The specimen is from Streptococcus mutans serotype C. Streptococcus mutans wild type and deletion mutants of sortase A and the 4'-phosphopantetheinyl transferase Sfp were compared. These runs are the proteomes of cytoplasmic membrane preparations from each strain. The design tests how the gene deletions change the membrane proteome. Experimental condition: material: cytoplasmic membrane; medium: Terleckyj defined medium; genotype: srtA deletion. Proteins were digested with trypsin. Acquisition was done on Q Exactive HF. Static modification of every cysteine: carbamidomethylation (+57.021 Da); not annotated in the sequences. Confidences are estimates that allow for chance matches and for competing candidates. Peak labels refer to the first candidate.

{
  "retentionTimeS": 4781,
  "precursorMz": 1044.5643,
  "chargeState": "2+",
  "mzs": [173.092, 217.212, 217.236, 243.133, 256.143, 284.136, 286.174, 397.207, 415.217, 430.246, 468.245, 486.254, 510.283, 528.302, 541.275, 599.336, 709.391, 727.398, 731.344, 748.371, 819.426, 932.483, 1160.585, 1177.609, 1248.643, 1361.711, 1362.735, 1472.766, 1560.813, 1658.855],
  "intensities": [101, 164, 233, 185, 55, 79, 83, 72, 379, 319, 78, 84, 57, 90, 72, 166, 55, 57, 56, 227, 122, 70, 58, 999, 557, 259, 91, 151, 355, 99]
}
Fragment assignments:
ion	m/z
b2	173.09
int IE	243.13
int PW-CO	256.14
int PW	284.14
b3	286.17
b4-H2O	397.21
b4	415.22
y3	430.25
b5-H2O	510.28
b5	528.30
y4-NH3	541.28
b6	599.34
b7-H2O	709.39
b7	727.40
y10-NH3	1160.59
y10	1177.61
y11	1248.64
y12	1361.71
y13-NH3	1472.77
y14	1560.81
b16	1658.86
Candidate: TAIEIAQLAPSAHNIQPWK (very strong)
Chemical formula: C95H150N26O27 | Calculated mass: 2087.1164 Da | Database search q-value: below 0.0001 | Order not shown by the fragments: T1-A2, P10-Q16, P17-K19